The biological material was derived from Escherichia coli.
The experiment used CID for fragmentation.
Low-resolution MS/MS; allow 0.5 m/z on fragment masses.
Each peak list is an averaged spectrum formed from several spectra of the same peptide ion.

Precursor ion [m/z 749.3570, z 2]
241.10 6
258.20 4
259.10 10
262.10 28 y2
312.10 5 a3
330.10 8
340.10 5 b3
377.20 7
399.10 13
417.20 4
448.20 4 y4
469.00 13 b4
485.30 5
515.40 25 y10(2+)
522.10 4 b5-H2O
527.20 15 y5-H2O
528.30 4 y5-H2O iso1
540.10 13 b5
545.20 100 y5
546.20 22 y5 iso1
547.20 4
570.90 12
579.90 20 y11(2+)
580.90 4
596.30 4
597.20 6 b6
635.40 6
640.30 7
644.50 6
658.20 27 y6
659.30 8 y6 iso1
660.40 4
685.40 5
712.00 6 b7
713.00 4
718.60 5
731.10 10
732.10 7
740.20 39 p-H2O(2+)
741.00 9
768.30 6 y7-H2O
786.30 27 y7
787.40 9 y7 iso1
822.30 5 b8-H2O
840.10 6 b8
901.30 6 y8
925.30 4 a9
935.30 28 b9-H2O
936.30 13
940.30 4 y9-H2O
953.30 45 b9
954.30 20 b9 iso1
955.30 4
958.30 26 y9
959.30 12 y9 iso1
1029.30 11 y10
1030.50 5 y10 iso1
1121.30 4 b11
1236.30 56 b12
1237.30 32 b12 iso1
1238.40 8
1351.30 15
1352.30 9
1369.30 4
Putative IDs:
1. Q(-17.03)VEEAGDKLPADDK	99%
Mods: cyclisation to pyroglutamate on Q1 | Calculated monoisotopic mass: 1496.6995 Da | Share of listed intensity explained: 77%